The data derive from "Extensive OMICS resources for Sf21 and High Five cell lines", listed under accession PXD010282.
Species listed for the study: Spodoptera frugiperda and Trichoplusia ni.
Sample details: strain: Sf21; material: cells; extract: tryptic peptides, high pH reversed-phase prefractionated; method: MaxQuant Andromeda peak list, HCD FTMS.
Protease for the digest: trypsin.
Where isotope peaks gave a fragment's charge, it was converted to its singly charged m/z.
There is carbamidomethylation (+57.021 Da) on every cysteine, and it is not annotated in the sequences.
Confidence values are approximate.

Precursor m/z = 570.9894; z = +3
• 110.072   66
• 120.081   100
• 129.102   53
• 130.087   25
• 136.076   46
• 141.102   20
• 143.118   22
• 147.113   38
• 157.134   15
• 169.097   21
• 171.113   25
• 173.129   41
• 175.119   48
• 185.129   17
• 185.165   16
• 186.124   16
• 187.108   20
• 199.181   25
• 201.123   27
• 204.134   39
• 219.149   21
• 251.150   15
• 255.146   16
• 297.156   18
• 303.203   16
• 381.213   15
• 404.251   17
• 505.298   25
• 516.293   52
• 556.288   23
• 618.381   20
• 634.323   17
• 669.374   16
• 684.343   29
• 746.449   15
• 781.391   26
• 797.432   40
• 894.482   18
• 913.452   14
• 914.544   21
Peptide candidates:
1) LGFTHLQPAQLTTVGK: 0.99
Modifications: none; Error: -0.0 ppm; Matched intensity: 65%; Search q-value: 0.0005; Termini: one end was not made by the enzyme; Order taken from the database: L1-G2, F3-H5, A9-Q10
What each peak is:
• 110.072   66 imm H
• 120.081   100 imm F
• 129.102   53 y_1-H2O
• 130.087   25 y_1-NH3
• 136.076   46 unknown
• 141.102   20 int(PA-CO)
• 143.118   22 a_2
• 147.113   38 y_1
• 157.134   15 unknown
• 169.097   21 int(PA)
• 171.113   25 b_2
• 173.129   41 int(TV-CO)
• 175.119   48 unknown
• 185.129   17 unknown
• 185.165   16 unknown
• 186.124   16 y_2-H2O
• 187.108   20 y_2-NH3
• 199.181   25 unknown
• 201.123   27 int(TV)
• 204.134   39 y_2
• 219.149   21 unknown
• 251.150   15 int(HL)
• 255.146   16 unknown
• 297.156   18 int(QPA)
• 303.203   16 y_3
• 381.213   15 unknown
• 404.251   17 y_4
• 505.298   25 y_5
• 516.293   52 unknown
• 556.288   23 b_5
• 618.381   20 y_6
• 634.323   17 unknown
• 669.374   16 b_6
• 684.343   29 unknown
• 746.449   15 unknown
• 781.391   26 unknown
• 797.432   40 b_7
• 894.482   18 b_8
• 913.452   14 unknown
• 914.544   21 unknown